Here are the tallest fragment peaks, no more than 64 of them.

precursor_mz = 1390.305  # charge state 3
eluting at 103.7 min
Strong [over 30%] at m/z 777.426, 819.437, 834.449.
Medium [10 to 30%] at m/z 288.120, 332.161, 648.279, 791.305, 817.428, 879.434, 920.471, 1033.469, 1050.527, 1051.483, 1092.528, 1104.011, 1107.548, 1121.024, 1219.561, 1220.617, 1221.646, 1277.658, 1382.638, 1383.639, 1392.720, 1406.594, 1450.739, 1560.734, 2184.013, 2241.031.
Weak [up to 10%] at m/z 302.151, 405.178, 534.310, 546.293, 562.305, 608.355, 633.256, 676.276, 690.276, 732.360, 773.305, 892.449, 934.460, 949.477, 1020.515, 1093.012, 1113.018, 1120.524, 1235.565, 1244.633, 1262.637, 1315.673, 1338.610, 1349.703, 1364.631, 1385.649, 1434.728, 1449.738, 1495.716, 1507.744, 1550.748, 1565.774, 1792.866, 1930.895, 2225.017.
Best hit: FLGPFSEGDTPAYLTGEFPGDYGWDTAGLSADPETFK(cam)R
Chance of being right: 0.40
Other contenders: other [0.60]
Peak identities:
* 288.120 = internal TGE
* 302.151 = internal GPF
* 332.161 = internal PFS
* 534.310 = a5
* 546.293 = internal PAYLT
* 562.305 = b5
* 608.355 = y4
* 633.256 = internal PFSEGD
* 676.276 = internal PGDYGW
* 817.428 = y6-NH3
* 834.449 = y6
* 949.477 = y7
* 1020.515 = y8
* 1033.469 = b10-H2O
* 1051.483 = b10
* 1107.548 = y9
* 1120.524 = y20++
* 1121.024 = y20++ iso1
* 1219.561 = b12
* 1277.658 = y11
* 1364.631 = b13-H2O
* 1382.638 = b13
* 1383.639 = b13 iso1
* 1385.649 = y25-NH3++
* 1449.738 = y13
* 1450.739 = y13 iso1
* 1495.716 = b14

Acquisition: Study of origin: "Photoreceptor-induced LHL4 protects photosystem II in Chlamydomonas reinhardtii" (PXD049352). In terms of species, the sample is from Chlamydomonas reinhardtii. Enzyme used for proteolysis: trypsin. Instrument for these spectra: Orbitrap Exploris 480.